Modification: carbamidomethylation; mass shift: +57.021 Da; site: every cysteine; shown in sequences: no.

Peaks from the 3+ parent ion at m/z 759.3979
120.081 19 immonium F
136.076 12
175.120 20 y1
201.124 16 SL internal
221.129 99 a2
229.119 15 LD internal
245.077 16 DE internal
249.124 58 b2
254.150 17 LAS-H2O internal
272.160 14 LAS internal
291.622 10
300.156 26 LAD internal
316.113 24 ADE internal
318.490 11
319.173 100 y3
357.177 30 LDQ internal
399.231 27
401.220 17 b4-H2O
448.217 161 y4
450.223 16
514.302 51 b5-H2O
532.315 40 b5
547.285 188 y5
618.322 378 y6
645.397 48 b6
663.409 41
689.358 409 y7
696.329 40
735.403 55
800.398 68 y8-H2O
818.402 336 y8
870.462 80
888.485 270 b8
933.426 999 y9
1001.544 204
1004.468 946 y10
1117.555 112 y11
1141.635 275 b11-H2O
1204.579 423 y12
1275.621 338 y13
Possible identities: {"TFLGLLDQLASLADEAAVEGSR": "99%"}
Modified residues: none | Elemental formula: C99H162N26O35 | Precursor mass error: +1.0 ppm | Intensity explained: 92% | Backbone bonds with an ion: 16 of 21 | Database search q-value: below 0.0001 | Protein: Uncharacterized protein (BN1205_034040, V5B4G9) | Protein positions: 1863-1884 | Order not shown by the fragments: T1-F2, L3-L5, D7-Q8, G20-S21

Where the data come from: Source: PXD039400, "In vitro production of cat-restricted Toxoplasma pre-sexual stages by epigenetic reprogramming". Species listed for the study: Homo sapiens and Toxoplasma gondii RH. Recorded for this sample: strain: RH AP2XII-1 mAID / AP2XI-2 mAID; material: infected human foreskin fibroblast cells; genotype: AP2XII-1 and AP2XI-2 conditional double knockdown (auxin-inducible degron); treatment: indole-3-acetic acid (AP2 depletion); time: 48 h; medium: DMEM with 10% fetal bovine serum. Enzyme: trypsin. Mass spectrometer: Q Exactive HF.